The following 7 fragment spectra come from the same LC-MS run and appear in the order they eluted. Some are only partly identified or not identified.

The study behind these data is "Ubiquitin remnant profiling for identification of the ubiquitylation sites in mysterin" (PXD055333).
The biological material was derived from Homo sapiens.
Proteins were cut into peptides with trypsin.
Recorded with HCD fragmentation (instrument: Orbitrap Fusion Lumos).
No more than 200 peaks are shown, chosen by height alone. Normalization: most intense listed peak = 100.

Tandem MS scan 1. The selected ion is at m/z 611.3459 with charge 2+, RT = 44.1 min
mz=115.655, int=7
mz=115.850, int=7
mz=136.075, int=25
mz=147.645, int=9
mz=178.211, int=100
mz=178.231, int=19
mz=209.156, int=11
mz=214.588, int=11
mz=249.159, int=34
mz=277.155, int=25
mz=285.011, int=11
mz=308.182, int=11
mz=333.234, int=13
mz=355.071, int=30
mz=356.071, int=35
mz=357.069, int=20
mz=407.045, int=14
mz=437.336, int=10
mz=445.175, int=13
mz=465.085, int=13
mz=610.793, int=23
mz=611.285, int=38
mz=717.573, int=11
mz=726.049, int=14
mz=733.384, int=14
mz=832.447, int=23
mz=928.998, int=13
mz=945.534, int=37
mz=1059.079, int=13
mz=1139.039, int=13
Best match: YLLVK(gg)DQTK
Assignment confidence: 0.50
Could also be: YLLVKDQTK(gg) - 0.40
The peaks do not settle the modification site.
Peak identities, assuming the first:
| m/z | ion |
|---|---|
| 136.075 | imm(Y) |
| 249.159 | a2 |
| 277.155 | b2 |
| 733.384 | y5 |
| 832.447 | y6 |
| 945.534 | y7 |

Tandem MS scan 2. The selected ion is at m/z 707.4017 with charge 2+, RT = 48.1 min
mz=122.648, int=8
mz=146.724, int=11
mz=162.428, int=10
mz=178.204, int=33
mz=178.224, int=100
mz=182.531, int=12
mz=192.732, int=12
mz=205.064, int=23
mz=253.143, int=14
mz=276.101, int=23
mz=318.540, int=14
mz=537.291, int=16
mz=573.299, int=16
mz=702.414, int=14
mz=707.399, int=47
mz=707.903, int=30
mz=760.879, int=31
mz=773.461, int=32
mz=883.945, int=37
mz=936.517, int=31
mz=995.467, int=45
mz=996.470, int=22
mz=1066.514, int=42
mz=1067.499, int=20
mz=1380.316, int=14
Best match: LNLHYAVVSK(gg)R
Assignment confidence: 0.90
Error: +0.0 ppm | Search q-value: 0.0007
Peak identities:
| m/z | ion |
|---|---|
| 537.291 | y8^2+ |
| 702.414 | y5 |
| 707.399 | precursor^2+ |
| 707.903 | precursor^2+ 13C |
| 773.461 | y6 |
| 936.517 | y7 |

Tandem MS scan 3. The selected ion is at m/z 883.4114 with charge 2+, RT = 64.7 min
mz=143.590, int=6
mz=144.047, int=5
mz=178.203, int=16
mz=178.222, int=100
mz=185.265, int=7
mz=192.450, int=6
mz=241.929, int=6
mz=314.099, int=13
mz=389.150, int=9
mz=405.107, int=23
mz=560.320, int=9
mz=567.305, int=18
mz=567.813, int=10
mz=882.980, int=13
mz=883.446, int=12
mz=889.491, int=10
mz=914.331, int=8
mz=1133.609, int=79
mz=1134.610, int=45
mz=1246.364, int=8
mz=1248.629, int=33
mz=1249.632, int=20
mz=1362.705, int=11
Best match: DEC(cam)IDPFSK(gg)TGNLR
Assignment confidence: 0.90
Error: -1.0 ppm | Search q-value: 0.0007
Peak identities:
| m/z | ion |
|---|---|
| 389.150 | internal-C(cam)ID |
| 405.107 | b3 |
| 560.320 | y5 |
| 567.305 | y9^2+ |
| 889.491 | y7 |
| 1133.609 | y9 |
| 1134.610 | y9 13C |
| 1248.629 | y10 |
| 1249.632 | y10 13C |

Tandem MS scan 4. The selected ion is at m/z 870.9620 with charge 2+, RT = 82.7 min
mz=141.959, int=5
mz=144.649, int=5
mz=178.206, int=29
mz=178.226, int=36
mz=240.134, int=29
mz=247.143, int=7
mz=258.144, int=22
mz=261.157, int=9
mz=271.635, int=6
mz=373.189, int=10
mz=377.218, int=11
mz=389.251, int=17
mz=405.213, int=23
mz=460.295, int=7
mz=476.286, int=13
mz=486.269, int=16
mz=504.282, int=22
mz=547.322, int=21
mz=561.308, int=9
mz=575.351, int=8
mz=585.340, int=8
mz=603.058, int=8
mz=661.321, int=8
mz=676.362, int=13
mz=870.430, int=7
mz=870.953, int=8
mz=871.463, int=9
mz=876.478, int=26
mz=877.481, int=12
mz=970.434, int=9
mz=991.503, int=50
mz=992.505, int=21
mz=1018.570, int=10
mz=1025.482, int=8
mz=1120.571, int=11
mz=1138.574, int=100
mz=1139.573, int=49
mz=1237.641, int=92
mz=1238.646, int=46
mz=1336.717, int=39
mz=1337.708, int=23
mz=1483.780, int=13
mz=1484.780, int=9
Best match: GSIFVVFDSIESAK(gg)K
Assignment confidence: 0.95
Error: +0.0 ppm | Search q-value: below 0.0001
Peak identities:
| m/z | ion |
|---|---|
| 240.134 | b3-H2O |
| 247.143 | internal-FV |
| 258.144 | b3 |
| 377.218 | a4 |
| 389.251 | y2 |
| 405.213 | b4 |
| 476.286 | a5 |
| 486.269 | b5-H2O |
| 504.282 | b5 |
| 547.322 | y4 |
| 585.340 | b6-H2O |
| 676.362 | y5 |
| 876.478 | y7 |
| 877.481 | y7 13C |
| 991.503 | y8 |
| 992.505 | y8 13C |
| 1120.571 | y9-H2O |
| 1138.574 | y9 |
| 1139.573 | y9 13C |
| 1237.641 | y10 |
| 1238.646 | y10 13C |
| 1336.717 | y11 |
| 1483.780 | y12 |
| 1484.780 | y12 13C |

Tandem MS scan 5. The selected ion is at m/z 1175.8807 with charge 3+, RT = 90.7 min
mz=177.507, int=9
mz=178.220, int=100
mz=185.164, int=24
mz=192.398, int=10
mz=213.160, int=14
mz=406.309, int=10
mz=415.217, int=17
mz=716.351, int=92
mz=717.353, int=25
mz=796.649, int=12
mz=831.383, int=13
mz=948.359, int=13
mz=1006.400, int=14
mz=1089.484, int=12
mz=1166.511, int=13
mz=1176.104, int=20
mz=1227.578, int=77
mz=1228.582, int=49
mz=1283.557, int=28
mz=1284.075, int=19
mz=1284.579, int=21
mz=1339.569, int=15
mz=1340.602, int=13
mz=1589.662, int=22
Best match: VLSDVDAFIAYVGTDQK(gg)SC(cam)DPGLEDPC(cam)GLNR
Assignment confidence: 0.90
Error: +0.4 ppm | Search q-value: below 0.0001
Peak identities:
| m/z | ion |
|---|---|
| 185.164 | a2 |
| 213.160 | b2 |
| 415.217 | b4 |
| 716.351 | y6 |
| 717.353 | y6 13C |
| 831.383 | y7 |
| 1166.511 | y20^2+ |
| 1227.578 | y11 |
| 1228.582 | y11 13C |
| 1283.557 | y22^2+ |
| 1589.662 | y14 |

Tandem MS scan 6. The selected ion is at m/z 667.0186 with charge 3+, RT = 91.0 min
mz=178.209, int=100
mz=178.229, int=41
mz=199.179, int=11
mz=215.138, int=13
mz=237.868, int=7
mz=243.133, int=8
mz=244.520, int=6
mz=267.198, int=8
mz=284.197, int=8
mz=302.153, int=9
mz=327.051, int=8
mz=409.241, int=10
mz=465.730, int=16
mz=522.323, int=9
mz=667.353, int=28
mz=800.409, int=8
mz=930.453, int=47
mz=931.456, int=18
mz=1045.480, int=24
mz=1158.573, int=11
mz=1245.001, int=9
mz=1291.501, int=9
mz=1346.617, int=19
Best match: ELAILLGMLDPAEK(gg)DEK
Assignment confidence: 0.85
Error: -0.2 ppm | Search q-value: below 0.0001
Peak identities:
| m/z | ion |
|---|---|
| 215.138 | a2 |
| 243.133 | b2 |
| 284.197 | internal-LLG |
| 302.153 | internal-LGM |
| 409.241 | b4-H2O |
| 465.730 | y7^2+ |
| 522.323 | b5-H2O |
| 930.453 | y7 |
| 931.456 | y7 13C |
| 1045.480 | y8 |
| 1158.573 | y9 |
| 1346.617 | y11 |

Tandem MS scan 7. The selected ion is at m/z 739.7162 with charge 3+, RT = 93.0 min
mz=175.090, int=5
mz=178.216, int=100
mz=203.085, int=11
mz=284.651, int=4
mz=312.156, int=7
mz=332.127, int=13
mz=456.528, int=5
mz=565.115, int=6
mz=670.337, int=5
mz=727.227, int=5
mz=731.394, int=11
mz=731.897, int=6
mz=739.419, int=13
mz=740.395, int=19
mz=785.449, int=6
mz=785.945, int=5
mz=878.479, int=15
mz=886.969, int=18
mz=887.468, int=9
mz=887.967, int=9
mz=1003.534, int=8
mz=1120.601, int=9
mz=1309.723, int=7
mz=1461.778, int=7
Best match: MAELPVDPMLSK(gg)MILASEK
Assignment confidence: 0.85
Could also be: MAELPVDPMLSKMILASEK(gg) - 0.05
The peaks do not settle the modification site.
Error: +0.6 ppm | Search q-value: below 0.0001
Peak identities, assuming the first:
| m/z | ion |
|---|---|
| 175.090 | a2 |
| 203.085 | b2 |
| 312.156 | internal-PVD |
| 332.127 | b3 |
| 731.394 | y12^2+ |
| 731.897 | y12^2+ 13C |
| 886.969 | y15^2+ |
| 887.468 | y15^2+ 13C |
| 887.967 | y15^2+ 13C2 |
| 1120.601 | y9 |
| 1461.778 | y12 |